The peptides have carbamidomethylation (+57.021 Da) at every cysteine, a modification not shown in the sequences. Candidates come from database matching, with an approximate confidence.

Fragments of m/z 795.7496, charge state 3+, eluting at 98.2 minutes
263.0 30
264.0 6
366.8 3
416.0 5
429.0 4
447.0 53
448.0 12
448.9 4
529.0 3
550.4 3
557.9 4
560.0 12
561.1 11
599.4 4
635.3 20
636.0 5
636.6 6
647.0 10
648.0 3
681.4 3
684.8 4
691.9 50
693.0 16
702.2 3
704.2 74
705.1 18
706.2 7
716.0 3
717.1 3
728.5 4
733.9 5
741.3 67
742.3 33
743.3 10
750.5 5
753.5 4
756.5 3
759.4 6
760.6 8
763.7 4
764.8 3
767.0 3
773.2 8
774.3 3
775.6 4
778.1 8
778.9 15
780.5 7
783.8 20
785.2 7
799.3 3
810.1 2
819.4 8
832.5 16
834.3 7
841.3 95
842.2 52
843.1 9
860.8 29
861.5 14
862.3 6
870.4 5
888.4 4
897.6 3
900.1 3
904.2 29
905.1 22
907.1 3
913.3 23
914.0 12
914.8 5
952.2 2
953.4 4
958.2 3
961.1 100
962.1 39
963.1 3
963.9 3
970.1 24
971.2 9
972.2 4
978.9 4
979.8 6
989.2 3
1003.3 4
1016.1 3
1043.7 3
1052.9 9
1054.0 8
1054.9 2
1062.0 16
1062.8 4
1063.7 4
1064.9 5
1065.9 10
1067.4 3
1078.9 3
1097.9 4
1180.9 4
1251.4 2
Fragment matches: 263.0 (y2), 416.0 (b4), 429.0 (y4-H2O), 447.0 (y4), 448.0 (y4 isotope), 560.0 (y5), 635.3 (b14^2), 647.0 (y6), 648.0 (y6 isotope), 691.9 (b15^2), 704.2 (y7), 705.1 (y7 isotope), 741.3 (b16^2), 773.2 (y8-H2O), 774.3 (y8-H2O isotope), 832.5 (b18-H2O^2), 841.3 (b18^2), 860.8 (b19-H2O^2), 904.2 (y9), 913.3 (b20^2), 961.1 (b21-H2O^2), 970.1 (b21^2), 1003.3 (y10), 1052.9 (b23-H2O^2), 1062.0 (b23^2)
Likeliest peptide: TANEPSAGTQAAVALVLSGSLPSPF, probability 90%
Mass error: +1.9 ppm | Share of listed intensity explained: 57% | Cleavages seen: 9 of 24 | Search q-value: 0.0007 | Termini: one end was not made by the enzyme | Stretches of unproven order: T1-E4, P5-A14, L17-S18, P22-S23, P24-F25

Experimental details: Protease for the digest: trypsin. For these spectra the fragmentation method was CID. Low-resolution MS/MS; allow 0.5 m/z on fragment masses.